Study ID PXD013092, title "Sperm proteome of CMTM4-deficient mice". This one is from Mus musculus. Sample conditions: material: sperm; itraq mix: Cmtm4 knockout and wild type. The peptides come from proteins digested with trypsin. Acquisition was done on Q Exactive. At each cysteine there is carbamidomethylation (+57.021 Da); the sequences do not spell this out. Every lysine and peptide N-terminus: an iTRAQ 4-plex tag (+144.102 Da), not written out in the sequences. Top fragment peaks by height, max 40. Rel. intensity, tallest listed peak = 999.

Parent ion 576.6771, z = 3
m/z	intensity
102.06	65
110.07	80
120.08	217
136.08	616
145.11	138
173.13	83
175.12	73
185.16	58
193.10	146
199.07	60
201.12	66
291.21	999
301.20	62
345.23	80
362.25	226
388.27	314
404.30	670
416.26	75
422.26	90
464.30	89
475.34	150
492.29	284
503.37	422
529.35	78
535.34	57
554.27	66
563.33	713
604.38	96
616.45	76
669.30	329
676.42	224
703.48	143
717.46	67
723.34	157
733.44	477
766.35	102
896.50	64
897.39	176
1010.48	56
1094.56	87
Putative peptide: SLFAIGYESLVLK [secure]
Monoisotopic mass: 1727.0113 Da
Intensity explained: 69%
Backbone bonds with an ion: 11 of 12
Measured neutral mass: 1727.009 Da
Assigned peaks: 291.21 -> y1, 404.30 -> y2, 503.37 -> y3, 616.45 -> y4, 703.48 -> y5, 345.23 -> b2, 492.29 -> b3, 563.33 -> b4, 676.42 -> b5, 733.44 -> b6, 896.50 -> b7, 1094.56 -> b9-H2O, 464.30 -> a3, 535.34 -> a4, 173.13 -> internal SL-CO, 201.12 -> internal SL, 102.06 -> immonium E, 120.08 -> immonium F, 136.08 -> immonium Y, 145.11 -> whole tag